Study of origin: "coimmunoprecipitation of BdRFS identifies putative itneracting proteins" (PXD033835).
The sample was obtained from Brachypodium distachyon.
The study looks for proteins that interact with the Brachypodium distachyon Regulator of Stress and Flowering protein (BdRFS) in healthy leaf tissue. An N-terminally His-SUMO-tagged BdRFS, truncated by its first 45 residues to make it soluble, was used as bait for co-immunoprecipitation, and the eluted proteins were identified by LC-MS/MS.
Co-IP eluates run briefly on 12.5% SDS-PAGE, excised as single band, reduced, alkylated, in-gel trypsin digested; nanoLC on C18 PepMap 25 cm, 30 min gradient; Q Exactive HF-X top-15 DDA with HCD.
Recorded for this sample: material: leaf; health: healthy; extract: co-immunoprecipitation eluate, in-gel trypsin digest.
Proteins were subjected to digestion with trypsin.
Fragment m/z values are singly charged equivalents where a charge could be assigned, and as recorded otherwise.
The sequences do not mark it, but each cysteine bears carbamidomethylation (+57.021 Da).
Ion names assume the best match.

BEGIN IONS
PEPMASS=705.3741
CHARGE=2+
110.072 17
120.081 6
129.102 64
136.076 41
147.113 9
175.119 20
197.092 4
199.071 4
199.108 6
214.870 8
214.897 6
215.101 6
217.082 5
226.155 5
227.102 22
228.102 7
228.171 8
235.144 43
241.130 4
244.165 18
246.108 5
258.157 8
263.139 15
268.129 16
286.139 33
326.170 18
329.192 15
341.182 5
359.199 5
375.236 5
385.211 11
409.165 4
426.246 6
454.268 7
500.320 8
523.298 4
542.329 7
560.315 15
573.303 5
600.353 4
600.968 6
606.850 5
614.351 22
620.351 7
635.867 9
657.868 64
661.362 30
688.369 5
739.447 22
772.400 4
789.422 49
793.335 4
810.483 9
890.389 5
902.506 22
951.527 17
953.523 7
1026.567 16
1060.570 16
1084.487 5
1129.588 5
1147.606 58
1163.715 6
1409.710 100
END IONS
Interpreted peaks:
1147.61 y11
789.42 y7
235.14 a2
136.08 Imm-Y
661.36 y6
902.51 y8
175.12 y1
1060.57 y10
263.14 b2
560.32 y5
246.11 int(SGT)
375.24 y3
1129.59 y11-H2O
772.40 y7-NH3
What it could be: {"VYSGTIQTGQTVR": "99%"}
Mods: none; Molecular formula: C60H100N18O21; Calculated mass: 1408.7310 Da; Intensity explained: 33%; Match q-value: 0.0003; Protein: SNU114 homolog (LOC100834476, I1GXF6); Organism: Brachypodium distachyon; Stretches of unproven order: V1-Y2, G4-T5, G9-Q10, T11-V12